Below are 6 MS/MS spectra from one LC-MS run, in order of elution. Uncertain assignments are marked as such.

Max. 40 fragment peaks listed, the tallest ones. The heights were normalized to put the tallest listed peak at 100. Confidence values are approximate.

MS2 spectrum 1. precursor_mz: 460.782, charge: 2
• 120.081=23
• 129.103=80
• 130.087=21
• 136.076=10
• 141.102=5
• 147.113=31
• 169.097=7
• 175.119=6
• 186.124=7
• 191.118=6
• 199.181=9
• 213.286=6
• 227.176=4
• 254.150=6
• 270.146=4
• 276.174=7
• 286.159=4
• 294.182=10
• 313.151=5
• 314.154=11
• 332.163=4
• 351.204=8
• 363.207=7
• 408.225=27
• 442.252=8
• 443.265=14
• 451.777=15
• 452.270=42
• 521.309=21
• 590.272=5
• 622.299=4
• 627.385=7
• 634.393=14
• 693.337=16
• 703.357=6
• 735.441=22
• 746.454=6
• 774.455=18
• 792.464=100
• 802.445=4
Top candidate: KGTLLGGFK
Match confidence: near certain, 99%
Close rivals: -
Monoisotopic mass: 919.5491 Da
Protein: Alcohol dehydrogenase 8b isoform X1 (adh8b, A0AC58H0Q9)
Residues: 315-323
Neutral mass: 919.549 Da
Cleavage: one end was not made by the enzyme
Fragment annotation: 792.464 [y8], 129.103 [y1-H2O], 452.270 [prec-NH3 2+], 147.113 [y1], 408.225 [y4], 120.081 [immonium F], 735.441 [y7], 130.087 [y1-NH3], 521.309 [y5], 774.455 [b8], 451.777 [prec-H2O 2+], 634.393 [y6], 294.182 [y2], 199.181 [LL-CO internal], 351.204 [y3], 627.385 [b7], 186.124 [b2], 169.097 [b2-NH3], 746.454 [a8], 227.176 [LL internal], 270.146 [b3-NH3]

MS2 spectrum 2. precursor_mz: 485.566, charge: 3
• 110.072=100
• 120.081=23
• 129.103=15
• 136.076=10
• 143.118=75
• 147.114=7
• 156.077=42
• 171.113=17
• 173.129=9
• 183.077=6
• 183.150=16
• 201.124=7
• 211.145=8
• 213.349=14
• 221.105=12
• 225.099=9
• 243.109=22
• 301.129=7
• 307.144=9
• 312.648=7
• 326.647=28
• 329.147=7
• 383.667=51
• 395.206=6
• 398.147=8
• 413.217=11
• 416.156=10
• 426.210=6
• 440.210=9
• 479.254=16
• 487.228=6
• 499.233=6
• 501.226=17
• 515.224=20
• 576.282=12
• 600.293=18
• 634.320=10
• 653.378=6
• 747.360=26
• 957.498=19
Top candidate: HYDVHNLYGLSH
Match confidence: near certain, 99%
Close rivals: -
Monoisotopic mass: 1453.6739 Da
Protein: Sucrase-isomaltase, intestinal (si, A0AC58HWA7)
Residues: 1435-1446
Neutral mass: 1453.676 Da
Cleavage: one end was not made by the enzyme
Fragment annotation: 110.072 [immonium H], 143.118 [GL-CO internal], 383.667 [b6 2+], 156.077 [y1], 326.647 [b5 2+], 243.109 [y2], 515.224 [b4], 171.113 [GL internal], 576.282 [y5], 413.217 [y4], 136.076 [immonium Y], 416.156 [b3], 225.099 [y2-H2O], 173.129 [LS-CO internal], 440.210 [b7 2+], 398.147 [b3-H2O], 201.124 [LS internal], 301.129 [b2], 487.228 [a4], 395.206 [y4-H2O]

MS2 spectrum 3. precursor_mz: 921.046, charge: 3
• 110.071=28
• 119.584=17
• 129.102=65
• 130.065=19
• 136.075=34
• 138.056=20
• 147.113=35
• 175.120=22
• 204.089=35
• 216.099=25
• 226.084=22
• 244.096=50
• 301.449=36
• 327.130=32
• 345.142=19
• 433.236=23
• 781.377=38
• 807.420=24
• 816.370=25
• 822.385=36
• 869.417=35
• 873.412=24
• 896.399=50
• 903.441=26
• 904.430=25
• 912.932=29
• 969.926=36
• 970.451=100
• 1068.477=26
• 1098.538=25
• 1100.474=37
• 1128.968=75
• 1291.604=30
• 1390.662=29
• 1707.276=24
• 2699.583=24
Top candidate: ENTC(cam)GC(cam)TFN(deam)DHYYKPGEEFYTK
Match confidence: very likely, 95%
Close rivals: -
Monoisotopic mass: 2760.1108 Da
Protein: Zonadhesin, like isoform X1 (zanl, A0AC58FX22)
Residues: 2815-2836
Neutral mass: 2760.116 Da
Fragment annotation: 970.451 [y8], 1128.968 [y18 2+], 129.102 [y1-H2O], 244.096 [b2], 896.399 [y14 2+], 781.377 [y12 2+], 1100.474 [y17 2+], 969.926 [y15 2+], 147.113 [y1], 136.075 [immonium Y], 327.130 [b3-H2O], 110.071 [immonium H], 816.370 [y6], 216.099 [a2], 1098.538 [y9], 873.412 [y7], 226.084 [b2-H2O], 345.142 [b3]

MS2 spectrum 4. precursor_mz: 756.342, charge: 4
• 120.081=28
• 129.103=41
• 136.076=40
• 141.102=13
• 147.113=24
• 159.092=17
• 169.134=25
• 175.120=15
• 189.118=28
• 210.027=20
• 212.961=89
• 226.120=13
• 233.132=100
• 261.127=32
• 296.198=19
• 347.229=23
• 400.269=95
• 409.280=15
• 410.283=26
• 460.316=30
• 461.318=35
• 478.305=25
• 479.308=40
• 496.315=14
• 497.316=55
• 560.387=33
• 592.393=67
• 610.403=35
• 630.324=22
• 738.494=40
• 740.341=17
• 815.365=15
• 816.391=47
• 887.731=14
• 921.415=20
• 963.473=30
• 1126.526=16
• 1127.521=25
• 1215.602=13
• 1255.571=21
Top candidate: M(ox)ITTDPDKTSTDSSGNVEYFWDDPRK as its M+1 isotope
Match confidence: very likely, 90%
Close rivals: -
Monoisotopic mass: 3020.3346 Da
Protein: Meprin A subunit (mep1ba, B8JKC0)
Residues: 526-551
Neutral mass: 3021.339 Da (M+1 peak)
Fragment annotation: 233.132 [a2], 400.269 [y3], 816.391 [y6], 129.103 [y1-H2O], 136.076 [immonium Y], 261.127 [b2], 963.473 [y7], 120.081 [immonium F], 1127.521 [y8 M+1], 147.113 [y1], 630.324 [y5], 1255.571 [y9], 159.092 [immonium W], 1126.526 [y8], 815.365 [y21 3+]

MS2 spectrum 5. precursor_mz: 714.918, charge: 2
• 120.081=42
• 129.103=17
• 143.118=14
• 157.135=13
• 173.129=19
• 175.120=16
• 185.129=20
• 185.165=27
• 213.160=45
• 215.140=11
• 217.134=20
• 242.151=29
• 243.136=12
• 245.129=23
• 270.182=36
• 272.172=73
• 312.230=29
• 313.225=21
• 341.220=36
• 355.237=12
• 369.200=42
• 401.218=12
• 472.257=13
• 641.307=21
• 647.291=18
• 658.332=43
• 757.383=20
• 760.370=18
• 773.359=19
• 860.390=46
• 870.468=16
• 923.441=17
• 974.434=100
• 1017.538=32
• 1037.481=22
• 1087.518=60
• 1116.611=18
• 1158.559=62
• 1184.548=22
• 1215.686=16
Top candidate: LVVVFLADHTVSK as its M+1 isotope
Match confidence: very likely, 85%
Close rivals: -
Monoisotopic mass: 1426.8184 Da
Protein: Cubilin (cubn, A0A8M9PME6)
Residues: 2787-2799
Neutral mass: 1427.821 Da (M+1 peak)
Fragment annotation: 213.160 [b2], 120.081 [immonium F], 1017.538 [y9], 312.230 [b3], 185.165 [a2], 757.383 [y7], 1116.611 [y10], 129.103 [y1-H2O], 1215.686 [y11], 870.468 [y8]

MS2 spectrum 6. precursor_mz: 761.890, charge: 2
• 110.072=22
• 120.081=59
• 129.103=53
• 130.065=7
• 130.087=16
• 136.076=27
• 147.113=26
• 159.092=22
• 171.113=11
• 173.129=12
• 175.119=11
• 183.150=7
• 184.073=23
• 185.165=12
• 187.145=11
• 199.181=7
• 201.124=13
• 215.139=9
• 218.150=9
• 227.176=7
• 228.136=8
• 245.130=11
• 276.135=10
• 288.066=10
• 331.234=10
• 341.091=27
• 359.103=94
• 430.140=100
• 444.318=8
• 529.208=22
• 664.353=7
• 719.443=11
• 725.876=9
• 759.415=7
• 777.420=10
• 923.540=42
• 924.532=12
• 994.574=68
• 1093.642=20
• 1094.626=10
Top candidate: C(pyrocam)GSAAVAGFFQILAK
Match confidence: likely, 70%
Close rivals: -
Neutral mass: 1521.765 Da
Fragment annotation: 430.140 [b5], 359.103 [b4], 994.574 [y9], 120.081 [immonium F], 129.103 [y1-H2O], 923.540 [y8], 341.091 [b4-H2O], 147.113 [y1], 529.208 [b6], 1093.642 [y10], 130.087 [y1-NH3], 201.124 [y2-NH3], 171.113 [AV internal], 719.443 [y6], 288.066 [b3], 331.234 [y3], 276.135 [FQ internal], 218.150 [y2], 444.318 [y4], 228.136 [VAG internal], 227.176 [IL internal], 199.181 [IL-CO internal]

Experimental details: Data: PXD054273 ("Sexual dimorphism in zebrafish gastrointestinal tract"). Species of origin: Danio rerio. The sample: material: gastrointestinal tract. The protein sample was treated with trypsin for digestion. The measurements used Q Exactive HF as the mass spectrometer and HCD for fragmentation.